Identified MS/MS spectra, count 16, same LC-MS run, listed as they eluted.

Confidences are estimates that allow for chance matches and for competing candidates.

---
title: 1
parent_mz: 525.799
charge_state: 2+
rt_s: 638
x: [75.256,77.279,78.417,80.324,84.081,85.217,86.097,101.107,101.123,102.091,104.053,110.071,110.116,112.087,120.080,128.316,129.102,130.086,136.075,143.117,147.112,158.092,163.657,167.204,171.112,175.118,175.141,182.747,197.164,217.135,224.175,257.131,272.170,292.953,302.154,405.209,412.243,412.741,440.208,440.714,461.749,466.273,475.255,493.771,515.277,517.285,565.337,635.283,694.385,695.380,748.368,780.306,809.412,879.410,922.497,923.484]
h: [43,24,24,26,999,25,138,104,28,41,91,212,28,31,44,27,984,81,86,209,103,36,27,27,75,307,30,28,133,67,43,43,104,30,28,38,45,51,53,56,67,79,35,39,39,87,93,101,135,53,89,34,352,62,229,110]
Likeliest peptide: KLDEVYKR (confident, 99%)
Calculated monoisotopic mass: 1049.5869 Da; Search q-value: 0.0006
What each peak is:
175.118 y1 +R
466.273 y3 +YK
565.337 y4 +V
694.385 y5 +E
809.412 y6 +D
405.209 y6^2+
922.497 y7 +L
461.749 y7^2+
158.092 y1-NH3
224.175 b2-H2O
101.107 a1
517.285 precursor-NH3^2+
84.081 imm(K-NH3)
86.097 imm(L/I)
112.087 imm(R-NH3)
136.075 imm(Y)

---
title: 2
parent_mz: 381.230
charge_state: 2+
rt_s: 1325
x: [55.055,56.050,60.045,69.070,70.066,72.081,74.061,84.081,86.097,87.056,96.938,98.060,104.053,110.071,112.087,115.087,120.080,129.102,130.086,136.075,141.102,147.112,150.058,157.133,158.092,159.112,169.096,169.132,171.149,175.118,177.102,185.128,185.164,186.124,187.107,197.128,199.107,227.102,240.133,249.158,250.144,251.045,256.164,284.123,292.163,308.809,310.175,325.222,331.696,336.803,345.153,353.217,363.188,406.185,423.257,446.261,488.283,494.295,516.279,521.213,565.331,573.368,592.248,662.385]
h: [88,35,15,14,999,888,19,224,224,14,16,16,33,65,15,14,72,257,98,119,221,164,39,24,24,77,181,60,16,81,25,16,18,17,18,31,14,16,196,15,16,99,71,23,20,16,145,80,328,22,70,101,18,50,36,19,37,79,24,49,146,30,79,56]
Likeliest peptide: VPAALYK (confident, 99%)
Calculated monoisotopic mass: 760.4483 Da; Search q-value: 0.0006
What each peak is:
147.112 y1 +K
310.175 y2 +Y
423.257 y3 +L
494.295 y4 +A
565.331 y5 +A
662.385 y6 +P
331.696 y6^2+
197.128 b2 +VP
129.102 y1-H2O
130.086 y1-NH3
292.163 y2-H2O
169.132 a2
141.102 internal PA-CO
157.133 internal AL-CO
169.096 internal PA
185.128 internal AL
240.133 internal PAA
256.164 internal AAL
353.217 internal PAAL
516.279 internal PAALY
70.066 imm(P)
72.081 imm(V)
84.081 imm(K-NH3)
86.097 imm(L/I)
136.075 imm(Y)

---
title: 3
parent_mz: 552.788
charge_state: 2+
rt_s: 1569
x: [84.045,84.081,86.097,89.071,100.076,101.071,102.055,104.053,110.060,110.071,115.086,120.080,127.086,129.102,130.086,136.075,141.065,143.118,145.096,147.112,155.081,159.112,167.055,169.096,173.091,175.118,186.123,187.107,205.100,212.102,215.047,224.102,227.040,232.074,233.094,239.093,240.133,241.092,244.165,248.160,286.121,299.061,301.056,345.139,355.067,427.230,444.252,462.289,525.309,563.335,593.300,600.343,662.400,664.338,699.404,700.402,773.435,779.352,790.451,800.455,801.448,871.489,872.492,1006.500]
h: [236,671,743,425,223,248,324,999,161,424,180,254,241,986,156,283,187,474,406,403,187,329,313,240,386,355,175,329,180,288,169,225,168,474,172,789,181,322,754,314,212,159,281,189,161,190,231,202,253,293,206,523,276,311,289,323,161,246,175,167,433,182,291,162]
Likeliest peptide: ATMTGTGQLPK (confident, 99%)
Calculated monoisotopic mass: 1103.5645 Da; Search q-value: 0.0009
What each peak is:
147.112 y1 +K
244.165 y2 +P
700.402 y7
801.448 y8 +T
173.091 b2 +AT
129.102 y1-H2O
130.086 y1-NH3
525.309 y5-NH3
155.081 b2-H2O
286.121 b3-H2O
145.096 a2
84.045 imm(Q-NH3)
84.081 imm(K-NH3)
86.097 imm(L/I)
101.071 imm(Q)
104.053 imm(M)

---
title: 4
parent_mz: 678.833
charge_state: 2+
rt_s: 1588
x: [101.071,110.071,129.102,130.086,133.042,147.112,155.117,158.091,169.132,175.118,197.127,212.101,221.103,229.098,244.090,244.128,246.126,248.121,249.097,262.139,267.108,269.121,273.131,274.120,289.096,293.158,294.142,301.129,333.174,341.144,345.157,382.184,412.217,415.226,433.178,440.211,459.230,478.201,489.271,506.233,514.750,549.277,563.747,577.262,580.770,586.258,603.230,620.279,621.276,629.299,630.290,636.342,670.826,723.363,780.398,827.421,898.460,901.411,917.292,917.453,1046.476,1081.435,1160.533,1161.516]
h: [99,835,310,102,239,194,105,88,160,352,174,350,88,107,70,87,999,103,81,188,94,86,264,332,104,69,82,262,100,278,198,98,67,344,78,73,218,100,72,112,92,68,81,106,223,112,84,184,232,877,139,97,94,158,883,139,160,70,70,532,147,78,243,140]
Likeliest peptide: VPNEHGSFNSLR (confident, 99%)
Calculated monoisotopic mass: 1355.6582 Da; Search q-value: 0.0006
What each peak is:
175.118 y1 +R
489.271 y4 +NSL
636.342 y5 +F
780.398 y7 +GS
917.453 y8 +H
459.230 y8^2+
1160.533 y10 +NE
580.770 y10^2+
629.299 y11^2+ +P
197.127 b2 +VP
440.211 b4 +NE
158.091 y1-NH3
382.184 y7-NH3^2+
514.750 y9-H2O^2+
293.158 b3-H2O
294.142 b3-NH3
169.132 a2
412.217 a4
212.101 internal PN
244.090 internal NE
249.097 internal EH-H2O
267.108 internal EH
341.144 internal PNE
478.201 internal PNEH
110.071 imm(H)

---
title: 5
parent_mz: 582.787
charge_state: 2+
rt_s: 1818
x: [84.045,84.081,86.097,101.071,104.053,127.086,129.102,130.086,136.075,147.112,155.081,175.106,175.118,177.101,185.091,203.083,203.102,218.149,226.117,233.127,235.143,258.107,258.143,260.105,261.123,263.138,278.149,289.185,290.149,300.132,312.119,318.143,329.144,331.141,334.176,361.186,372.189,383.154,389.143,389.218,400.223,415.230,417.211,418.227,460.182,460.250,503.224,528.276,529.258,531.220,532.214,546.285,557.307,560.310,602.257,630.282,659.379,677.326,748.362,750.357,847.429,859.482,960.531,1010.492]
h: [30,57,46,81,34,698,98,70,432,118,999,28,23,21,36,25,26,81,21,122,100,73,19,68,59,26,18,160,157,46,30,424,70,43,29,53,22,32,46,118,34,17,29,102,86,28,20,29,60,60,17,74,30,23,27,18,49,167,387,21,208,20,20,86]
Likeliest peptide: GPYVAMQEAAK (confident, 99%)
Calculated monoisotopic mass: 1163.5645 Da; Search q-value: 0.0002
What each peak is:
147.112 y1 +K
218.149 y2 +A
289.185 y3 +A
418.227 y4 +E
546.285 y5 +Q
677.326 y6 +M
748.362 y7 +A
847.429 y8 +V
1010.492 y9 +Y
155.081 b2 +GP
318.143 b3 +Y
417.211 b4 +V
129.102 y1-H2O
130.086 y1-NH3
528.276 y5-H2O
529.258 y5-NH3
300.132 b3-H2O
127.086 a2
290.149 a3
389.218 a4
203.083 internal AM
233.127 internal PY-CO
235.143 internal YV-CO
258.107 internal QE
260.105 internal MQ
261.123 internal PY
263.138 internal YV
329.144 internal QEA
331.141 internal AMQ
334.176 internal YVA
460.182 internal AMQE
84.045 imm(E-H2O)
84.081 imm(K-NH3)
101.071 imm(Q)
104.053 imm(M)
136.075 imm(Y)

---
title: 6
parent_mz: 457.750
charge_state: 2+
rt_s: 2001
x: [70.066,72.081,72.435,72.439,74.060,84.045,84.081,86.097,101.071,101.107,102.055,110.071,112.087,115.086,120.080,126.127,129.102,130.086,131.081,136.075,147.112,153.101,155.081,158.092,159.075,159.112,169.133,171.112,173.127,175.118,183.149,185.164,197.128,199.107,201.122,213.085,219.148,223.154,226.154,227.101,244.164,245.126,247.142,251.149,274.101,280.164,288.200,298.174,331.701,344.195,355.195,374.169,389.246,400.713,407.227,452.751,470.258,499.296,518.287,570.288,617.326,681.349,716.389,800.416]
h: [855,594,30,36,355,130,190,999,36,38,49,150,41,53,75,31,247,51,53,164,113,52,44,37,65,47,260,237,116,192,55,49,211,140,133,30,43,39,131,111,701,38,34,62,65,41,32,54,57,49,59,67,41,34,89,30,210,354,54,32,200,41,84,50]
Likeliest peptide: TPVFPEPK (confident, 99%)
Calculated monoisotopic mass: 913.4909 Da; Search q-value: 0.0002
What each peak is:
147.112 y1 +K
244.164 y2 +P
470.258 y4 +PE
617.326 y5 +F
716.389 y6 +V
407.227 y7^2+ +P
199.107 b2 +TP
298.174 b3 +V
129.102 y1-H2O
130.086 y1-NH3
226.154 y2-H2O
355.195 y3-H2O
280.164 b3-H2O
74.060 a1
171.112 a2
169.133 internal PV-CO
197.128 internal PV
219.148 internal VF-CO
227.101 internal PE
245.126 internal FP
247.142 internal VF
344.195 internal PVF
374.169 internal FPE
570.288 internal PVFPE
70.066 imm(P)
72.081 imm(V)
84.045 imm(E-H2O)
84.081 imm(K-NH3)
101.107 imm(K)
102.055 imm(E)
120.080 imm(F)

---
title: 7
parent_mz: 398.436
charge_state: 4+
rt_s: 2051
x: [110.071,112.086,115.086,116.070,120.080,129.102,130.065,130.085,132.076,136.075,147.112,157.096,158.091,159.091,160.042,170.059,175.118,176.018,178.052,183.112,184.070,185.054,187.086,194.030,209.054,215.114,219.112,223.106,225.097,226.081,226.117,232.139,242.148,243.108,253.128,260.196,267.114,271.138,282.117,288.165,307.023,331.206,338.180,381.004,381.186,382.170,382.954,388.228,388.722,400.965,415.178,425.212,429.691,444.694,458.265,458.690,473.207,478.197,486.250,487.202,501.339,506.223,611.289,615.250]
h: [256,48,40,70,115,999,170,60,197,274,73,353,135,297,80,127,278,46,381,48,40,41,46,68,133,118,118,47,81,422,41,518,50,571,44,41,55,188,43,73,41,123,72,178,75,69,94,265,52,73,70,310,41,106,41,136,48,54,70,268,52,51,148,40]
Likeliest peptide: DDKFADSHGMVGVGR (confident, 99%)
Calculated monoisotopic mass: 1589.7256 Da; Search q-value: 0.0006
What each peak is:
175.118 y1 +R
232.139 y2 +G
331.206 y3 +V
388.228 y4 +G
338.180 y7^2+ +GMV
506.223 b4
458.690 b8^2+
487.202 b9^2+ +G
158.091 y1-NH3
215.114 y2-NH3
478.197 b9-H2O^2+
282.117 internal SHG
110.071 imm(H)
112.086 imm(R-NH3)
120.080 imm(F)

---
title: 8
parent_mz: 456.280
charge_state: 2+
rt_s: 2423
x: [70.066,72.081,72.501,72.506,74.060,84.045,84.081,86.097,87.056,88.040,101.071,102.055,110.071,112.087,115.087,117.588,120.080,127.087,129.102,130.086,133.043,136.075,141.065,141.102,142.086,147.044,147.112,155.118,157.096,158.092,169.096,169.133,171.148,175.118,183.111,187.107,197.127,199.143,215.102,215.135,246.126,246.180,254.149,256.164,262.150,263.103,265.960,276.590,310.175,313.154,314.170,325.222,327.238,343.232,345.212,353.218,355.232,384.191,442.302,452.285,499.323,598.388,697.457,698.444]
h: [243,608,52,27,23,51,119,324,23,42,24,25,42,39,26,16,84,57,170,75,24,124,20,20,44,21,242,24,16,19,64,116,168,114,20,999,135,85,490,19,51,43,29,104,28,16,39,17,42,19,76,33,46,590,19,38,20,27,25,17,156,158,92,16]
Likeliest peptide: DVVVGVPVK (confident, 99%)
Calculated monoisotopic mass: 910.5488 Da; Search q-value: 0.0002
What each peak is:
147.112 y1 +K
246.180 y2 +V
343.232 y3 +P
442.302 y4 +V
499.323 y5 +G
598.388 y6 +V
697.457 y7 +V
215.102 b2 +DV
314.170 b3 +V
129.102 y1-H2O
130.086 y1-NH3
325.222 y3-H2O
88.040 a1
187.107 a2
157.096 internal VG
169.133 internal VP-CO
171.148 internal VV-CO
197.127 internal VP
199.143 internal VV
254.149 internal GVP
256.164 internal VVG
353.218 internal VGVP
355.232 internal VVVG
70.066 imm(P)
72.081 imm(V)
84.081 imm(K-NH3)

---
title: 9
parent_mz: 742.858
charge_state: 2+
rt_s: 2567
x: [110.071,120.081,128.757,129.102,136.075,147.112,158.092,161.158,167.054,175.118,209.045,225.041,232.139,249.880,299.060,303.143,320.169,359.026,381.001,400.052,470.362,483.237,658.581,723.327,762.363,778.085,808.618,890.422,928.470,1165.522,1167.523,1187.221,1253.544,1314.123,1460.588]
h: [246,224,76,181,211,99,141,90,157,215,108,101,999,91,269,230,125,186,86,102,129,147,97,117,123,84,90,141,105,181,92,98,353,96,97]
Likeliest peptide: YRLEAEGATFDGR (probable, 90%)
Calculated monoisotopic mass: 1483.7056 Da; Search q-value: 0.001
What each peak is:
175.118 y1 +R
232.139 y2 +G
723.327 y7
1165.522 y11
320.169 b2 +YR
762.363 b6
890.422 b8 +GA
1253.544 b11 +TFD
158.092 y1-NH3
303.143 b2-NH3
120.081 imm(F)
136.075 imm(Y)

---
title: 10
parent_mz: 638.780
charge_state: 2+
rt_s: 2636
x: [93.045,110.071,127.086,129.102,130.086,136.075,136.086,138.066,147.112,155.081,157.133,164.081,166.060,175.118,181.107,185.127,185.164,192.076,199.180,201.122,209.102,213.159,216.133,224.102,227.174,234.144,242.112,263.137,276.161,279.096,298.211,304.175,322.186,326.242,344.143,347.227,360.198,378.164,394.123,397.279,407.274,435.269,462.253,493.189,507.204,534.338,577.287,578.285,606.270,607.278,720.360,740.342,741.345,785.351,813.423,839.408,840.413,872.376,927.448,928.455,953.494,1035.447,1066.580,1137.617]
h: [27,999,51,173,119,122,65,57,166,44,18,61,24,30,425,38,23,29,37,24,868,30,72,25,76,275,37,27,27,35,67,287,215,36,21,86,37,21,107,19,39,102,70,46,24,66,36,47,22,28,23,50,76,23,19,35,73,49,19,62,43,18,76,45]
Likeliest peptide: GPSYSFYDNAR (probable, 90%)
Calculated monoisotopic mass: 1275.5520 Da; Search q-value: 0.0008
What each peak is:
175.118 y1 +R
360.198 y3 +NA
785.351 y6 +FYD
872.376 y7 +S
1035.447 y8 +Y
155.081 b2 +GP
242.112 b3 +S
224.102 b3-H2O
127.086 a2
136.075 imm(Y)
Likely also present: HALIVYDDLSK/2 at m/z 637.34, with y1 147.112, b2 209.102, y2 234.144, b3 322.186, y3 347.227, b4 435.269, y4 462.253, b5 534.338, y6 740.342, y7 839.408, b8 927.448

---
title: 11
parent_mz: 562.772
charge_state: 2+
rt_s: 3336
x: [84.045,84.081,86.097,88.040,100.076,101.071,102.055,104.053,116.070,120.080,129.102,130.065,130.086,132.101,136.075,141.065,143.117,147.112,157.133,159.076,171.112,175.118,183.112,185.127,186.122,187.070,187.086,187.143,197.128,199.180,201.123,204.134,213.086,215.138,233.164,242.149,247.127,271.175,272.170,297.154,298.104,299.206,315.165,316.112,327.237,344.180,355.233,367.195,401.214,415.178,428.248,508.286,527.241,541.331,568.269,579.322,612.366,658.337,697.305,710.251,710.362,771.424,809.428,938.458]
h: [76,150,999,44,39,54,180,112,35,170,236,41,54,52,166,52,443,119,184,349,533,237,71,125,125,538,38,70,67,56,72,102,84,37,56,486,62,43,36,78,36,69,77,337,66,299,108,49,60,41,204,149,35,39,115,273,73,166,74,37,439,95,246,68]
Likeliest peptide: DAEVMAGYLR (confident, 99%)
Calculated monoisotopic mass: 1123.5332 Da; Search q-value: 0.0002
What each peak is:
175.118 y1 +R
508.286 y4 +GYL
579.322 y5 +A
710.362 y6 +M
809.428 y7 +V
187.070 b2 +DA
316.112 b3 +E
415.178 b4 +V
271.175 y2-NH3
298.104 b3-H2O
88.040 a1
159.076 a2
84.045 imm(E-H2O)
86.097 imm(L/I)
102.055 imm(E)
104.053 imm(M)
136.075 imm(Y)
Likely also present: AVALIGKEPDL/2 at m/z 563.33, with y1 132.101, b2 171.112, b3 242.149, y2 247.127, y3 344.180, b4 355.233, y6 658.337, y7 771.424

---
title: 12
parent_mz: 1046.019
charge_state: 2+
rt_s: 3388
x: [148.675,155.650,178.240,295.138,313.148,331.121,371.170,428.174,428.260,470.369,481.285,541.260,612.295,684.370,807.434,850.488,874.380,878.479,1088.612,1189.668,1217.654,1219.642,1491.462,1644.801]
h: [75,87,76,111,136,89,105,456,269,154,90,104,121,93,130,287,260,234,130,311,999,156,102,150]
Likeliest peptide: LSARPPGQAPLEPSQDLADE (probable, 90%)
Calculated monoisotopic mass: 2090.0280 Da; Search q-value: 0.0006
What each peak is:
874.380 y8
428.260 b4
807.434 b8
878.479 b9 +A
1088.612 b11 +PL
1217.654 b12 +E
1644.801 b16
850.488 a9
1189.668 a12
295.138 internal PSQ-H2O
313.148 internal PSQ
331.121 internal SQD
428.174 internal PSQD
541.260 internal PSQDL
612.295 internal PSQDLA

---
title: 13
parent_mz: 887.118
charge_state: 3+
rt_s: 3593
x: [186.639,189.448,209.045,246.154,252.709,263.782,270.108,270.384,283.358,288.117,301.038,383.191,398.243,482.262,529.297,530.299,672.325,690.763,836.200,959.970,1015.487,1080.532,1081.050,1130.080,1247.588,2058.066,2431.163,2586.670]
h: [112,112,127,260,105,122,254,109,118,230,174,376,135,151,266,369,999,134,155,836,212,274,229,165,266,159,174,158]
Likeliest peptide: GETIVLQPYPAVVPDRHDPEAEAR (probable, 90%)
Calculated monoisotopic mass: 2658.3402 Da; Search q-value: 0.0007
What each peak is:
246.154 y2 +AR
672.325 y6
1080.532 y9 +RHD
959.970 y17^2+
1130.080 y20^2+ +VLQ
288.117 b3 +GET
1015.487 y18-NH3^2+
270.108 b3-H2O
383.191 b4-H2O
482.262 b5-H2O

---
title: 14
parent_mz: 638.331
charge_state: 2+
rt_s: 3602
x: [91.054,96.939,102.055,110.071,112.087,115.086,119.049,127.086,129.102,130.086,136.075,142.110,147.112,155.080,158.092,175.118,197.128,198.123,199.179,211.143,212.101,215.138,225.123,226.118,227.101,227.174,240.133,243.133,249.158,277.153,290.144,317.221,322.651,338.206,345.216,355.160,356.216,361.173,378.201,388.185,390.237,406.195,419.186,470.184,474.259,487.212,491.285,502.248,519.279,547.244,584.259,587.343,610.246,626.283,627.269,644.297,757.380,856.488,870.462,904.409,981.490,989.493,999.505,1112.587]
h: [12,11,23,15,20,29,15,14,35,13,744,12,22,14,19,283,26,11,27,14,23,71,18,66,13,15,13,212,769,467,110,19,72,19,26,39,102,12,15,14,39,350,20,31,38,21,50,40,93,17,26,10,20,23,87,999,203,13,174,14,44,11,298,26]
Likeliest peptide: YLELIPQEDR (confident, 99%)
Calculated monoisotopic mass: 1274.6507 Da; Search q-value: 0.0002
What each peak is:
175.118 y1 +R
290.144 y2 +D
419.186 y3 +E
547.244 y4 +Q
644.297 y5 +P
322.651 y5^2+
757.380 y6 +I
870.462 y7 +L
999.505 y8 +E
1112.587 y9 +L
277.153 b2 +YL
406.195 b3 +E
519.279 b4 +L
158.092 y1-NH3
626.283 y5-H2O
627.269 y5-NH3
981.490 y8-H2O
388.185 b3-H2O
249.158 a2
378.201 a3
491.285 a4
198.123 internal PQ-CO
199.179 internal LI-CO
211.143 internal IP
215.138 internal LE-CO
225.123 internal LE-H2O
226.118 internal PQ
227.174 internal LI
243.133 internal LE
338.206 internal LEL-H2O
355.160 internal PQE
356.216 internal LEL
470.184 internal PQED
102.055 imm(E)
112.087 imm(R-NH3)
136.075 imm(Y)

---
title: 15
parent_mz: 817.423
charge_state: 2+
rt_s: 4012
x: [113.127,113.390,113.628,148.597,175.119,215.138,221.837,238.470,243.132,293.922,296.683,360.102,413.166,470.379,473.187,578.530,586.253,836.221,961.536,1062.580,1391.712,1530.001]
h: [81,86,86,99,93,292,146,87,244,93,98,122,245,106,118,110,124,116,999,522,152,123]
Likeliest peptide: IEDDVTPTLLYAQR (probable, 90%)
Calculated monoisotopic mass: 1632.8359 Da; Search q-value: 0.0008
What each peak is:
175.119 y1 +R
961.536 y8
1062.580 y9 +T
1391.712 y12 +DDV
243.132 b2 +IE
473.187 b4 +DD
215.138 a2
360.102 internal EDD

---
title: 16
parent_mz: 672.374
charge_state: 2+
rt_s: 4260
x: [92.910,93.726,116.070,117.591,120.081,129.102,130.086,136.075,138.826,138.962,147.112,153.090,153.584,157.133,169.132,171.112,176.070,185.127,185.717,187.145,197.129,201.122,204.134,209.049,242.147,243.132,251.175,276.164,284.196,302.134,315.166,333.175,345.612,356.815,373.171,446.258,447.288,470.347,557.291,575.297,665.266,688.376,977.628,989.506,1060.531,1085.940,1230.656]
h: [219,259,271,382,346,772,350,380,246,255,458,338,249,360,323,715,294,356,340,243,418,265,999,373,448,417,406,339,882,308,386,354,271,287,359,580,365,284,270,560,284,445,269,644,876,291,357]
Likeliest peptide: LGIASDVIELEGK (confident, 99%)
Calculated monoisotopic mass: 1342.7344 Da; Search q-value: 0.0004
What each peak is:
147.112 y1 +K
204.134 y2 +G
333.175 y3 +E
446.258 y4 +L
575.297 y5 +E
688.376 y6 +I
989.506 y9 +SDV
1230.656 y12 +GIA
171.112 b2 +LG
284.196 b3 +I
557.291 b6 +ASD
129.102 y1-H2O
130.086 y1-NH3
315.166 y3-H2O
242.147 internal GIA
302.134 internal SDV
373.171 internal ASDV

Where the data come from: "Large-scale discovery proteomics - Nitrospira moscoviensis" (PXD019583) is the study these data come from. The sample material stems from Nitrospira moscoviensis. Sample details: run type: fraction series; strain: M-1; genome: NZ_CP011801.1; material: cells; medium: NOB mineral salts medium with nitrite; setting: membrane bioreactor, steady state; extract: soluble protein fraction, high pH reversed-phase fractionated; fraction: high pH fraction 3. Peptides were generated by digestion with trypsin. Acquisition was done on Q Exactive.